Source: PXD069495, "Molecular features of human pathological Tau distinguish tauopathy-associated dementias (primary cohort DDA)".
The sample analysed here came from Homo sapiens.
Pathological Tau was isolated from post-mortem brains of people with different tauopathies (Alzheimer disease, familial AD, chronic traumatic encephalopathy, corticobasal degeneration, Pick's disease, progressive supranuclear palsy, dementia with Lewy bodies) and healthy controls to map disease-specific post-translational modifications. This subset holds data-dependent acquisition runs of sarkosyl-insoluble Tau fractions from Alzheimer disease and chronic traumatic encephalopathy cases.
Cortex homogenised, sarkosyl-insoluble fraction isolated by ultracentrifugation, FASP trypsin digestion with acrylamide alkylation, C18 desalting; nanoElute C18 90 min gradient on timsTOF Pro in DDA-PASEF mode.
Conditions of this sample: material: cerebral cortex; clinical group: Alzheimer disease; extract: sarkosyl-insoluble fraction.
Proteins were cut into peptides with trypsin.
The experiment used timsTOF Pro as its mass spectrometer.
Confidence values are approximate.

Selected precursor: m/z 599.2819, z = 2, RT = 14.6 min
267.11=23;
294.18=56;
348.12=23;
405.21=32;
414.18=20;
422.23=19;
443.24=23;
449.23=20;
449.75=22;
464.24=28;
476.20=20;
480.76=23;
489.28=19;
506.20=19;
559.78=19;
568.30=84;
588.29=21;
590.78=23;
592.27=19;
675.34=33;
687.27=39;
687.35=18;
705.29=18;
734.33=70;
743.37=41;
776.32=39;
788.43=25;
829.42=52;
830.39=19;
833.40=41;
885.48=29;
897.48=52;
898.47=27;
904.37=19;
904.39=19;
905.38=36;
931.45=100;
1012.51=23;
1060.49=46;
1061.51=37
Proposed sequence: HETSYSAQFK 99%
Formula: C53H76N14O18 | Matched intensity: 33% | Protein: Microtubule-associated protein 6 (MAP6, Q96JE9) | Precursor neutral mass: 1196.549 Da
Peak identities: 294.18 [y_2]; 743.37 [y_6]; 830.39 [y_7]; 931.45 [y_8]; 1060.49 [y_9]; 267.11 [b_2]; 705.29 [b_6]; 776.32 [b_7]; 904.39 [b_8]; 405.21 [y_3-NH3]; 687.27 [b_6-H2O]